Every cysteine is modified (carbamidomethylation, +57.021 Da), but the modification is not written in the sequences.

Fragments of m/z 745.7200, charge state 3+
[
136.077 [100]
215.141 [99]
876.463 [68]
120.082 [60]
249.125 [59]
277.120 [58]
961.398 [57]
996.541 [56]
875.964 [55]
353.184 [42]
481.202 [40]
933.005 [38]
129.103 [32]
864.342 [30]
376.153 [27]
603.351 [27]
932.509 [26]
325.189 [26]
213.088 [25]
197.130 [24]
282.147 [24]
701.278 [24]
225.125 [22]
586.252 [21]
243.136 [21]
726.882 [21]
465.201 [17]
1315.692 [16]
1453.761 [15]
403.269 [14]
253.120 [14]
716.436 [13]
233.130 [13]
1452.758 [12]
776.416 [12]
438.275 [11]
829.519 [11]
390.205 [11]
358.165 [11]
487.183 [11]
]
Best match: EIGAIAQVHAENGDLIAEGAKK as its M+1 isotope, 0.85
Mods: none | Calculated mass: 2233.1703 Da | Explained intensity: 50% | Bond coverage: 10 of 21 | Protein match: Dihydropyrimidinase (DPYS, Q14117) | Protein positions: 184-205
Peaks accounted for: 403.27 y4; 603.35 y6; 716.44 y7; 829.52 y8; 1315.69 y13; 1452.76 y14; 726.88 y14²⁺; 776.42 y15²⁺; 875.96 y17²⁺; 932.51 y18²⁺; 996.54 y20²⁺; 243.14 b2; 129.10 y1-H2O; 225.13 b2-H2O; 282.15 b3-H2O; 353.18 b4-H2O; 215.14 a2; 876.46 y17²⁺ M+1; 933.01 y18²⁺ M+1; 1453.76 y14 M+1

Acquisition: The sample derives from Homo sapiens. Proteolysis: trypsin. The peptide ions were fragmented by HCD.